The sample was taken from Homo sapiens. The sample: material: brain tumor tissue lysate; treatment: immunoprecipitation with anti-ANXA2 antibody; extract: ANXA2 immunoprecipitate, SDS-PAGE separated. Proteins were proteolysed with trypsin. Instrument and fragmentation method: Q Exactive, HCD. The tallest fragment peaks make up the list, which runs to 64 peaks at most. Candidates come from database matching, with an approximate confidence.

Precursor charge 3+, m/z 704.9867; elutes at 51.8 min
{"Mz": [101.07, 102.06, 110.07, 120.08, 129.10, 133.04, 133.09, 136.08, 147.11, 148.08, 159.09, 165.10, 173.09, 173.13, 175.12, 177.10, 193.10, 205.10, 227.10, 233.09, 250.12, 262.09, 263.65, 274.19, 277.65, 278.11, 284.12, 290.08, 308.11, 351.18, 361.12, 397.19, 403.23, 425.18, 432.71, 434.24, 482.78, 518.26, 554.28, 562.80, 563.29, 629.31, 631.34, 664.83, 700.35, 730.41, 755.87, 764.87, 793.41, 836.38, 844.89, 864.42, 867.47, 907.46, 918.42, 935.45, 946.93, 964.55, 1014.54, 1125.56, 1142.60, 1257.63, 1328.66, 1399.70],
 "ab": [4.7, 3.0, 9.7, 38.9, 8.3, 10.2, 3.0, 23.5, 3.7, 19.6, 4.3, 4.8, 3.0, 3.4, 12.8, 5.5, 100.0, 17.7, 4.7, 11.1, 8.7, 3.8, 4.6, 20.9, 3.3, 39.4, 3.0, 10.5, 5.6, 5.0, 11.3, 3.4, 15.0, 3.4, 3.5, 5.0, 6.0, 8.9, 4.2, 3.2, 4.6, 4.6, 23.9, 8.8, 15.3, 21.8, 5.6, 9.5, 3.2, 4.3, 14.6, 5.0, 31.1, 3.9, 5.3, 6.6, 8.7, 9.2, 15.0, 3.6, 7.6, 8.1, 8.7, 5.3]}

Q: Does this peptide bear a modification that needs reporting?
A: Yes, carbamidomethylation on the N-terminus and carbamidomethylation on C4.

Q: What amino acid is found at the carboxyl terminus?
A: Arginine, i.e. R.

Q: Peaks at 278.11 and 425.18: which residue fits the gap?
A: With a residue mass of 147.07, phenylalanine (F) matches the gap of 147.07.

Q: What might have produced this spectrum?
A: (+57.02)-YGFC(+57.02)EAADQFHVLDEVR, 85%

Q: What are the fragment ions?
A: 101.07 (Q immonium) | 102.06 (E immonium) | 110.07 (H immonium) | 120.08 (F immonium) | 133.04 (C(cam) immonium) | 136.08 (Y immonium) | 175.12 (y1) | 177.10 (internal-GF-CO) | 193.10 (a1) | 205.10 (internal-GF) | 250.12 (a2) | 262.09 (internal-C(+57.02)E-CO) | 274.19 (y2) | 278.11 (b2) | 290.08 (internal-C(+57.02)E) | 308.11 (internal-FC(+57.02)) | 361.12 (internal-C(+57.02)EA) | 397.19 (a3) | 403.23 (y3) | 425.18 (b3) | 434.24 (y7²⁺) | 518.26 (y4) | 562.80 (y9-H2O²⁺) | 563.29 (y9-NH3²⁺) | 629.31 (y10²⁺) | 631.34 (y5) | 664.83 (y11²⁺) | 700.35 (y12²⁺) | 730.41 (y6) | 755.87 (y13-H2O²⁺) | 764.87 (y13²⁺) | 836.38 (y14-NH3²⁺) | 844.89 (y14²⁺) | 867.47 (y7) | 918.42 (y15²⁺) | 946.93 (y16²⁺) | 1014.54 (y8) | 1125.56 (y9-NH3) | 1142.60 (y9) | 1257.63 (y10) | 1328.66 (y11) | 1399.70 (y12)